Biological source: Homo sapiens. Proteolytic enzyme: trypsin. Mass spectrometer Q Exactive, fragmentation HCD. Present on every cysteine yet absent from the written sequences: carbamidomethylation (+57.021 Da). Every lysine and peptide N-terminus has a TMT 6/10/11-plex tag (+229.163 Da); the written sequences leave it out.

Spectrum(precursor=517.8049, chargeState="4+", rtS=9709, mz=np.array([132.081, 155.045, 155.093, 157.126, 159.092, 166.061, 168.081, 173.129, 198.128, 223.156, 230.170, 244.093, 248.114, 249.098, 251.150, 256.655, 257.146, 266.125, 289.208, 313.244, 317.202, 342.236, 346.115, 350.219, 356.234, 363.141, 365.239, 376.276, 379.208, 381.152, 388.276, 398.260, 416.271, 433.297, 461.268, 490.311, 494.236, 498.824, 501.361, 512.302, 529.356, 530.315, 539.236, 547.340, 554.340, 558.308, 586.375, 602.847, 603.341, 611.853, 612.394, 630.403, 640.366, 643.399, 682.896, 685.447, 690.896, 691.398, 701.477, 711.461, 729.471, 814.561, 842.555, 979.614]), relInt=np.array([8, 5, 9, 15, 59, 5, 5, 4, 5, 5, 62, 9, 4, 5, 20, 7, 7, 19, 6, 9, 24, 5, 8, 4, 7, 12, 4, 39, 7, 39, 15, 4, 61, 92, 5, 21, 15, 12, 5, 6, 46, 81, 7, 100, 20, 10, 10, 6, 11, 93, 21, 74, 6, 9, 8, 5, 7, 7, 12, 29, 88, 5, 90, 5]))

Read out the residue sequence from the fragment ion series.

Precursor neutral mass is 2067.190 Da (m/z 517.8049, charge state 4+).

Stepping through the y ions from the C-terminus, beginning from water plus a proton (19.018):
y1 376.276: +357.258 = K(+229.16)
y2 433.297: +57.021 = G
y3 547.340: +114.043 = N
How far from the last y ion to MH+? 1520.86 = a gap (residues unknown)

b series from the N-terminal end, starting value H+ (1.007):
b1 317.202: +316.195 = S with the terminal +229.16
b2 416.271: +99.069 = V
b3 529.356: +113.085 = L/I
b4 630.403: +101.047 = T
b5 729.471: +99.068 = V
b6 842.555: +113.084 = L/I
b7 979.614: +137.059 = H

The complement of y 547.340 lies 542.25 from b 979.614: a gap (residues unknown)

Reading, N- to C-terminus: SVLTVLH(542.25 Da)NGK (unresolved stretches are given as masses). Read L as L or I.

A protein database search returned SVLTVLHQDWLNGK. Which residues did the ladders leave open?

The gap of 542.25 is QDWL, calculated 542.249.
Total: 2067.188 Da calculated, 2067.190 Da from the precursor.

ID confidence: 99%
Peak assignments: 376.28 -> y1, 433.30 -> y2, 547.34 -> y3, 317.20 -> b1, 416.27 -> b2, 529.36 -> b3, 630.40 -> b4, 729.47 -> b5, 842.56 -> b6, 979.61 -> b7, 490.31 -> b7 2+, 554.34 -> b8 2+, 611.85 -> b9 2+, 530.32 -> y3-NH3, 643.40 -> y4-NH3, 398.26 -> b2-H2O, 612.39 -> b4-H2O, 711.46 -> b5-H2O, 602.85 -> b9-H2O 2+, 603.34 -> b9-NH3 2+, 289.21 -> a1, 388.28 -> a2, 501.36 -> a3, 701.48 -> a5, 814.56 -> a6, 223.16 -> int(LH-CO), 244.09 -> int(QD), 251.15 -> int(LH), 266.13 -> int(HQ), 350.22 -> int(VLH), 379.21 -> int(LHQ), 381.15 -> int(HQD), 494.24 -> int(LHQD), 159.09 -> imm(W), 230.17 -> intact tag